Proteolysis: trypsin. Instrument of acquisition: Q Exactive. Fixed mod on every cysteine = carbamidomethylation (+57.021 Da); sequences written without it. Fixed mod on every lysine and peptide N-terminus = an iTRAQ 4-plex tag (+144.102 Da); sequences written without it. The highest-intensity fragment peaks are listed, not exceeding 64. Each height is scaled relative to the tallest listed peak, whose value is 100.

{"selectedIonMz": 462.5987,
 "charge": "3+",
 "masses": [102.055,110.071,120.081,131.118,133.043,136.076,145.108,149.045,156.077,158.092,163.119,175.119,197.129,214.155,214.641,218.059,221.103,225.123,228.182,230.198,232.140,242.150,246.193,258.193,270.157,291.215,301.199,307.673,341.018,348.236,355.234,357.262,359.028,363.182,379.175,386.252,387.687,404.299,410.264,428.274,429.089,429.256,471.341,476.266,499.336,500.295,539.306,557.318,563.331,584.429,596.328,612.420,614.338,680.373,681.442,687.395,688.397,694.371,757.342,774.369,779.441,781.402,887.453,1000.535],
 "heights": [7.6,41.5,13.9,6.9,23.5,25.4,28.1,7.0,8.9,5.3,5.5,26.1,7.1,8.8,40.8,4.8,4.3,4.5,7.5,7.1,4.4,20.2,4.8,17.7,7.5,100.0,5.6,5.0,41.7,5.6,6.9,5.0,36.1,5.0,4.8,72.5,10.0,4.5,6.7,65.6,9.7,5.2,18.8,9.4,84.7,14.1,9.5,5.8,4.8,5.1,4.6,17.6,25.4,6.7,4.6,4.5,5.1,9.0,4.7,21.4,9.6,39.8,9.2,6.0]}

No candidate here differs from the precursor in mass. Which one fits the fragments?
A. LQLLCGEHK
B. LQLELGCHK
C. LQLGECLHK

A, that is, LQLLCGEHK. b and y ions with a match: 14 for A, 8 for B and 8 for C.

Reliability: 0.99
Ions assigned:
102.055: Imm-E
110.071: Imm-H
133.043: Imm-C(cam)
145.108: whole tag
214.155: internal-QL-CO
214.641: y2 2+
218.059: internal-CG
230.198: a1
242.150: internal-QL
258.193: b1
270.157: y3-H2O 2+
291.215: y1
307.673: y4 2+
355.234: internal-QLL
379.175: y5-NH3 2+
386.252: b2
387.687: y5 2+
410.264: y2-H2O
428.274: y2
471.341: a3
499.336: b3
539.306: y3-H2O
557.318: y3
584.429: a4
596.328: y4-H2O
612.420: b4
614.338: y4
757.342: y5-NH3
774.369: y5
887.453: y6
1000.535: y7